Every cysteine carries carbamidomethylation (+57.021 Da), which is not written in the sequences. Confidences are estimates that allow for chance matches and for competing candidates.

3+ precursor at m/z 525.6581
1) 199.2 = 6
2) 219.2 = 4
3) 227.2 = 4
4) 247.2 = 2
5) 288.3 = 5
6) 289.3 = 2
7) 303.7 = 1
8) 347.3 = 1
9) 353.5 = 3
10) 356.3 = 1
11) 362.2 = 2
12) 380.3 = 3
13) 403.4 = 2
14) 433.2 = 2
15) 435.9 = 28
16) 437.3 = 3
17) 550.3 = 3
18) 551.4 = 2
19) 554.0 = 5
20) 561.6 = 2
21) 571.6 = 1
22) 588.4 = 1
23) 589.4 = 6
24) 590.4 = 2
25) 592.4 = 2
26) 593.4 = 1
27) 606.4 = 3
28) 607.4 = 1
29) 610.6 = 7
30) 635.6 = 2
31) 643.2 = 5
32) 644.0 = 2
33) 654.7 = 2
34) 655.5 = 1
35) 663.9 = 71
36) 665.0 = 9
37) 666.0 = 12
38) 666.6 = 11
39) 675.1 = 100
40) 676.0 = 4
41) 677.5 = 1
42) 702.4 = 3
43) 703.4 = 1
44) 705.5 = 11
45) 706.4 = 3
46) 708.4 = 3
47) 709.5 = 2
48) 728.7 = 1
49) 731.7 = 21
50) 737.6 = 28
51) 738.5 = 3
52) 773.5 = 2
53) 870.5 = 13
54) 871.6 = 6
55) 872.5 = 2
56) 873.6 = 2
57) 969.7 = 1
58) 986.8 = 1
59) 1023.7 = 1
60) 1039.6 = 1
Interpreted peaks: 589.4: y5+, 702.4: y6+ +I, 773.5: y7+ +A, 870.5: y8+ +P, 435.9: y8++, 554.0: y10++ +HV, 610.6: y11++ +I, 675.1: y12++ +E, 731.7: y13++ +I, 227.2: b2+ +II, 606.4: b5+ +EIH, 705.5: b6+ +V, 873.6: b8+ +PA, 437.3: b8++, 550.3: b10++ +IL, 666.0: y12-H2O++, 199.2: a2+, 590.4: y5+ isotope, 607.4: b5+ isotope, 703.4: y6+ isotope, 706.4: b6+ isotope, 871.6: y8+ isotope
Candidates, best first:
* IIEIHVPAILESLK	very strong, 99%
PTMs: none
Precursor mass error: +5.2 ppm
Bond coverage: 10 of 13
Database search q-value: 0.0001
Precursor neutral mass: 1573.952 Da

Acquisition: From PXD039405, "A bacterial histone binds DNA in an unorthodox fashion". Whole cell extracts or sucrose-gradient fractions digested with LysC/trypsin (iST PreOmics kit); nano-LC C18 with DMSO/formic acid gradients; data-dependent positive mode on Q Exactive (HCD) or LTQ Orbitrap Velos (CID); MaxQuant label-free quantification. Peptides were generated by digestion with trypsin. Fragmentation = CID. Fragment tolerance: 0.5 m/z.